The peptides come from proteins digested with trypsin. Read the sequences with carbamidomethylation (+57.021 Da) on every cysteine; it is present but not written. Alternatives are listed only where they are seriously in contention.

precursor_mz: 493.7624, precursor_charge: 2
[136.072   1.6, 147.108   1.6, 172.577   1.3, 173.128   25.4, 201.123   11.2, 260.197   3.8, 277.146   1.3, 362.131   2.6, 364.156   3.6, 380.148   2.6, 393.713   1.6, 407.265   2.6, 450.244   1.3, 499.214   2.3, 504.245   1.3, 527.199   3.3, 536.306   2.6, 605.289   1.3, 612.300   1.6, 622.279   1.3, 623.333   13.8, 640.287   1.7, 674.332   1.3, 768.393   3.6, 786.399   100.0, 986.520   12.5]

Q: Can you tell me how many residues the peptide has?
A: It contains 8 residues.

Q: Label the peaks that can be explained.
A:
- 147.108: y(1)
- 260.197: y(2)
- 407.265: y(3)
- 536.306: y(4)
- 623.333: y(5)
- 786.399: y(6)
- 393.713: y(6)²⁺
- 450.244: y(7)²⁺
- 201.123: b(2)
- 768.393: y(6)-H2O
- 173.128: a(2)
- 986.520: precursor
- 362.131: YSE-H2O internal
- 380.148: YSE internal

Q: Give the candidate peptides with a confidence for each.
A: SIYSEFLK, confident

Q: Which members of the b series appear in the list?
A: b2.